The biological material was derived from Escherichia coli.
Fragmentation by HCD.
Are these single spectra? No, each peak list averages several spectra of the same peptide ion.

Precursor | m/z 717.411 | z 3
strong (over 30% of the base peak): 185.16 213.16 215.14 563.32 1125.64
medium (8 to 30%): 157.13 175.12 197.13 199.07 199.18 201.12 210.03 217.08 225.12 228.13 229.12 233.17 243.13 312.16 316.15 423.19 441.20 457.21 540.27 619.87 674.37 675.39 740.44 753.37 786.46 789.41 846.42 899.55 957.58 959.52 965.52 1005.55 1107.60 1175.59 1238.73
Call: EISEVLLQLPELQNIAGKR (90%)
PTMs: none
Formula: C95H164N26O30
Calculated mass: 2149.2107 Da
Intensity explained: 71%
Backbone bonds with an ion: 7 of 18
Source protein: Uroporphyrinogen-III synthase (hemD, P09126)
Ion assignments: 175.12 y1 +R; 786.46 y7; 899.55 y8 +L; 1125.64 y10 +PE; 563.32 y10(2+); 1238.73 y11 +L; 619.87 y11(2+); 740.44 y13(2+) +LQ; 243.13 b2 +EI; 675.39 y12-17(2+); 225.12 b2-18; 312.16 b3-18; 441.20 b4-18; 540.27 b5-18; 215.14 a2; 185.16 internal VL-28; 199.07 internal SE-18; 201.12 internal IS; 213.16 internal VL; 217.08 internal SE; 228.13 internal NI; 229.12 internal EV; 316.15 internal SEV